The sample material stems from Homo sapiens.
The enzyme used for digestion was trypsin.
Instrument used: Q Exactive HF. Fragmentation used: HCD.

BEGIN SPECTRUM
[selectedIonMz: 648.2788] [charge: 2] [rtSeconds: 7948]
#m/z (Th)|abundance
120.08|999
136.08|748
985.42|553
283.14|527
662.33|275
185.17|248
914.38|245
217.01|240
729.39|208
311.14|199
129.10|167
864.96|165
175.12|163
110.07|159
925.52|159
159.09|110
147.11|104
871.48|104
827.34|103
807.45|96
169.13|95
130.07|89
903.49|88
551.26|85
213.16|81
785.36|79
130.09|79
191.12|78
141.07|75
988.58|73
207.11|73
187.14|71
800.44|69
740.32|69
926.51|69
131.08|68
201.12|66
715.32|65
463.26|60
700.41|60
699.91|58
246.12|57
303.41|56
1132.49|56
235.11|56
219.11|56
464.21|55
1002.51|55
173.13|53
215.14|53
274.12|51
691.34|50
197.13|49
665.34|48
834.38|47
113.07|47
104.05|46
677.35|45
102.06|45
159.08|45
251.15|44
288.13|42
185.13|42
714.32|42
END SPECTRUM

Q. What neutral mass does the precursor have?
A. 1294.543 Da; that is (m/z − 1.00728) times 2.

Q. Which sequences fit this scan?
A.
1. YFASSFEWCR - 99%

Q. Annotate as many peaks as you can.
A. [(102.06, "immonium E"), (120.08, "immonium F"), (131.08, "internal AS-CO"), (136.08, "immonium Y"), (141.07, "internal AS-H2O"), (159.08, "internal AS"), (159.09, "immonium W"), (175.12, "y1"), (191.12, "internal FA-CO"), (207.11, "internal SF-CO"), (219.11, "internal FA"), (235.11, "internal SF"), (283.14, "a2"), (311.14, "b2"), (464.21, "y3"), (740.32, "y5"), (914.38, "y7"), (985.42, "y8"), (1132.49, "y9")]